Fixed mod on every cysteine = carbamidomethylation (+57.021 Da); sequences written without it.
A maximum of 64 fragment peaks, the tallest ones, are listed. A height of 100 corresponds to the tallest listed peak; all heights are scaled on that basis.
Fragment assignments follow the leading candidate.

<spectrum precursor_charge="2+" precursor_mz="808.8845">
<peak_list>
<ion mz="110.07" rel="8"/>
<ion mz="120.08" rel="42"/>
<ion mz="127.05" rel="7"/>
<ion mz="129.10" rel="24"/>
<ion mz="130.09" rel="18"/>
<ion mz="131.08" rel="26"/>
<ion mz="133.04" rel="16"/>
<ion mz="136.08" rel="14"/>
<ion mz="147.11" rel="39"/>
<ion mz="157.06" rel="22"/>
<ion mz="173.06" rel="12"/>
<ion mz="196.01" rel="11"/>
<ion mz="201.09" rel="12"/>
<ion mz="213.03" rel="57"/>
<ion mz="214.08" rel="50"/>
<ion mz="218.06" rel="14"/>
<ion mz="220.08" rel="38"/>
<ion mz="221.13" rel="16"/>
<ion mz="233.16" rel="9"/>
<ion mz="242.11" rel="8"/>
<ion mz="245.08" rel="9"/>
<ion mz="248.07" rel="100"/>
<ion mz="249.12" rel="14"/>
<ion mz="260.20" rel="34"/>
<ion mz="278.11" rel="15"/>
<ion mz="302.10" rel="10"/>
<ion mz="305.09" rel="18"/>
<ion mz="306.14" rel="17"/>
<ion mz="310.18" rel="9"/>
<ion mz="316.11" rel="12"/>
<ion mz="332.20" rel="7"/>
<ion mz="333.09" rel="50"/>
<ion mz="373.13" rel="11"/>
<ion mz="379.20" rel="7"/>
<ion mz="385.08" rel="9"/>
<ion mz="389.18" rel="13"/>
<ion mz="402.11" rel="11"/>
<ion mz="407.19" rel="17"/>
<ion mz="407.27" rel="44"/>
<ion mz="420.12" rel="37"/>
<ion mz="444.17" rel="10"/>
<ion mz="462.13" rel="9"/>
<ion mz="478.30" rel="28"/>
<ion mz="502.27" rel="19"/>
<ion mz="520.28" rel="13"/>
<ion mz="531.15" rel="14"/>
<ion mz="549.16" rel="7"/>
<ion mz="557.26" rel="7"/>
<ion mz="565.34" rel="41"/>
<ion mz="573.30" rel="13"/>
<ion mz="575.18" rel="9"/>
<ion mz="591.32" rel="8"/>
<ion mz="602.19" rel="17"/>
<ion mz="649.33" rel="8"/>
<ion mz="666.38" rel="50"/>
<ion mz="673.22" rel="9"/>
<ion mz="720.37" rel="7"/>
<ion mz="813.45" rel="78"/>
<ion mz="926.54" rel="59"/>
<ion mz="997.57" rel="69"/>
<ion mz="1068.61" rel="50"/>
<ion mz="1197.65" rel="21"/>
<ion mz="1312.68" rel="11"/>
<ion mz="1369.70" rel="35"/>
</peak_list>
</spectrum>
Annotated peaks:
- 147.11: y1 +K
- 260.20: y2 +L
- 407.27: y3 +F
- 478.30: y4 +A
- 565.34: y5 +S
- 666.38: y6 +T
- 813.45: y7 +F
- 926.54: y8 +L
- 997.57: y9 +A
- 1068.61: y10 +A
- 1197.65: y11 +E
- 1312.68: y12 +D
- 1369.70: y13 +G
- 248.07: b2 +SC
- 305.09: b3 +G
- 420.12: b4 +D
- 549.16: b5 +E
- 129.10: y1-H2O
- 130.09: y1-NH3
- 402.11: b4-H2O
- 531.15: b5-H2O
- 602.19: b6-H2O
- 673.22: b7-H2O
- 220.08: a2
- 173.06: int GD
- 201.09: int EA
- 218.06: int CG
- 221.13: int FT-CO
- 245.08: int DE
- 249.12: int FT
- 302.10: int GDE
- 306.14: int SAF
- 316.11: int DEA
- 332.20: int ALF
- 333.09: int CGD
- 373.13: int GDEA
- 407.19: int FTSA
- 462.13: int CGDE
- 120.08: imm(F)
- 133.04: imm(C(cam))
Hits:
  SCGDEAALFTSAFLK - 0.99
Modified residues: only the fixed ones
Error: -0.5 ppm
Explained intensity: 76%
Bond coverage: 13 of 14
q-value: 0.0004
Precursor neutral mass: 1615.754 Da

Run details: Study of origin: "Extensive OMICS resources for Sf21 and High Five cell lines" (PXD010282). Organisms in this study: Spodoptera frugiperda and Trichoplusia ni. The sample: strain: Sf21; material: cells; extract: tryptic peptides, high pH reversed-phase prefractionated; method: MaxQuant Andromeda peak list, HCD FTMS. The enzyme used for digestion was trypsin. Charge deconvolution was applied to those fragments whose charge was readable.